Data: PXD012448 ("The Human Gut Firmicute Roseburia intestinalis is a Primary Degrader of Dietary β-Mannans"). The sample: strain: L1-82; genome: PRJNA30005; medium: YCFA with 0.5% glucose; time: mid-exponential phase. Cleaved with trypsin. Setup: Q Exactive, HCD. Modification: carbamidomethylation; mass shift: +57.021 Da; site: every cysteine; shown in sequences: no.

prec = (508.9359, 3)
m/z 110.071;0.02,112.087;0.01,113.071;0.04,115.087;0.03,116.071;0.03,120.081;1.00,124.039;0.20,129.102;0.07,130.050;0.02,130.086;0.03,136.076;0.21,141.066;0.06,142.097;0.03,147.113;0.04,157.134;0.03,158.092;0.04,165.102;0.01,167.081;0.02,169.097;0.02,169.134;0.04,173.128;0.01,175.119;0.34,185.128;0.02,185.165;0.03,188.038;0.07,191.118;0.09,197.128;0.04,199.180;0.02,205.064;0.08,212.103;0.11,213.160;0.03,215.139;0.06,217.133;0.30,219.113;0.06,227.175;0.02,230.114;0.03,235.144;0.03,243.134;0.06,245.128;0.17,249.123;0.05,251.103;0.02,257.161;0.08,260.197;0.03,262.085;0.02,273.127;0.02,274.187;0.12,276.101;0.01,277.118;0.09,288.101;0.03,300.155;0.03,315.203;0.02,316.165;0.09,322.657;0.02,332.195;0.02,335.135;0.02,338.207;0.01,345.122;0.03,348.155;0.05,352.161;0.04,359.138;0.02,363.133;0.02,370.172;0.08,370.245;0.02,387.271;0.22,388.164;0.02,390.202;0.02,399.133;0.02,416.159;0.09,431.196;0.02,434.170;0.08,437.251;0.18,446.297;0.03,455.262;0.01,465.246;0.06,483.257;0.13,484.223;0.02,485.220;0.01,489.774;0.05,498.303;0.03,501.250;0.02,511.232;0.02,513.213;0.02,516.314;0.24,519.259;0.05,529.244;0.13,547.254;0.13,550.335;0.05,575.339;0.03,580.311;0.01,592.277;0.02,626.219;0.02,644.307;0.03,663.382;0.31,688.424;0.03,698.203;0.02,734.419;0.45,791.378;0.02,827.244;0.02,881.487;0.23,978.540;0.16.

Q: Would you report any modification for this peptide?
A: Yes, this peptide has oxidation on M2.

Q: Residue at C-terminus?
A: Arginine [R].

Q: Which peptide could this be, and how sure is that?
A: GM[Oxidation]GTAIPFAFEIVR
Estimated confidence: 0.99

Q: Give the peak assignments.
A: 112.087 = immonium R-NH3, 120.081 = immonium F, 141.066 = b2-CH4SO, 157.134 = int(AI-CO), 158.092 = y1-NH3, 175.119 = y1, 185.128 = int(AI), 185.165 = int(IV-CO), 191.118 = int(FA-CO), 205.064 = b2, 212.103 = int(GTA-H2O), 213.160 = int(IV), 215.139 = int(EI-CO), 217.133 = int(PF-CO), 219.113 = int(FA), 230.114 = int(GTA), 243.134 = int(EI), 245.128 = int(PF), 249.123 = int(FE-CO), 257.161 = y2-NH3, 262.085 = b3, 274.187 = y2, 277.118 = int(FE), 316.165 = int(PFA), 332.195 = y5++, 345.122 = b4-H2O, 348.155 = int(AFE), 363.133 = b4, 370.172 = b5-CH4SO, 370.245 = y3-NH3, 387.271 = y3, 390.202 = int(FEI), 416.159 = b5-H2O, 434.170 = b5, 483.257 = b6-CH4SO, 489.774 = y8++, 498.303 = y4-H2O, 516.314 = y4, 519.259 = a6, 529.244 = b6-H2O, 547.254 = b6, 580.311 = b7-CH4SO, 592.277 = int(PFAFE), 644.307 = b7, 663.382 = y5, 734.419 = y6, 791.378 = b8, 881.487 = y7, 978.540 = y8

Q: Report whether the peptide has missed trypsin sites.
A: There are none.

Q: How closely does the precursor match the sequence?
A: Taking 508.9342 as the calculated m/z, the error equals +3.4 ppm.